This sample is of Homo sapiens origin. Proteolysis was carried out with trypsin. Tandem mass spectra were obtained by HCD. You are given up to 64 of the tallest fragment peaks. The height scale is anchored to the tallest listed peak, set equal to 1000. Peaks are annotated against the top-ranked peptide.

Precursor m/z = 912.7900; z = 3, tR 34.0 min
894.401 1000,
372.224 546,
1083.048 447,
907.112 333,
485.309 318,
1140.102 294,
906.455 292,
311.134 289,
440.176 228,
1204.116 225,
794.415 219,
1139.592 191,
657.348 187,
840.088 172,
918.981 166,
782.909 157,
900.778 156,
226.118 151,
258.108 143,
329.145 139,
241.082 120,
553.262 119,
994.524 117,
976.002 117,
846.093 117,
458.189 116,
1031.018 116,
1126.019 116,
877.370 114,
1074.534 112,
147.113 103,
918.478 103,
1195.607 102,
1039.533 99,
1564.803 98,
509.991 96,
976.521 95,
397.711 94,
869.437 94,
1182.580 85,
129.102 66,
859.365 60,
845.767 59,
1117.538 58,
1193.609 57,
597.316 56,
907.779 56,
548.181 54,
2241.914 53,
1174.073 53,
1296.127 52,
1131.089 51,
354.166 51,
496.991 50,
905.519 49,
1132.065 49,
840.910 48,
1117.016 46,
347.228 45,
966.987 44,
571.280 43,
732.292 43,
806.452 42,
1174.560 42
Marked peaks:
| m/z | ion |
|---|---|
| 129.102 | y1-18 |
| 147.113 | y1 |
| 226.118 | internal-PQ |
| 258.108 | internal-QE |
| 311.134 | b3-18 |
| 329.145 | b3 |
| 372.224 | y3 |
| 397.711 | y7(2+) |
| 440.176 | b4-18 |
| 458.189 | b4 |
| 485.309 | y4 |
| 553.262 | b5-18 |
| 571.280 | b5 |
| 597.316 | y11(2+) |
| 657.348 | y6 |
| 782.909 | y14(2+) |
| 794.415 | y7 |
| 845.767 | y23(3+) |
| 869.437 | y24(3+) |
| 906.455 | p-18(3+) |
| 918.478 | y17(2+) |
| 918.981 | y17(2+) isotope |
| 966.987 | y18-17(2+) |
| 976.521 | y9-18 |
| 994.524 | y9 |
| 1031.018 | b19-18(2+) |
| 1039.533 | y19(2+) |
| 1074.534 | y20-17(2+) |
| 1083.048 | y20(2+) |
| 1117.016 | b21-18(2+) |
| 1126.019 | b21(2+) |
| 1131.089 | y21-17(2+) |
| 1139.592 | y21(2+) |
| 1140.102 | y21(2+) isotope |
| 1174.073 | b22-17(2+) |
| 1182.580 | b22(2+) |
| 1193.609 | y11 |
| 1195.607 | y22-17(2+) |
| 1204.116 | y22(2+) |
| 1564.803 | y14 |
Top hit: EAQELSQNSAIKQDAQSLHGDIPQK at M+1
Confidence in the match: probable, 90%
PTMs: none; Formula: C114H187N35O43; Matched intensity: 67%; Protein: Nucleolar RNA helicase 2 (DDX21, Q9NR30); Precursor neutral mass: 2735.348 Da (M+1 peak); Order taken from the database: Q7-N8, S9-I11, K12-D14, A15-Q16, S17-L18, G20-D21, P23-Q24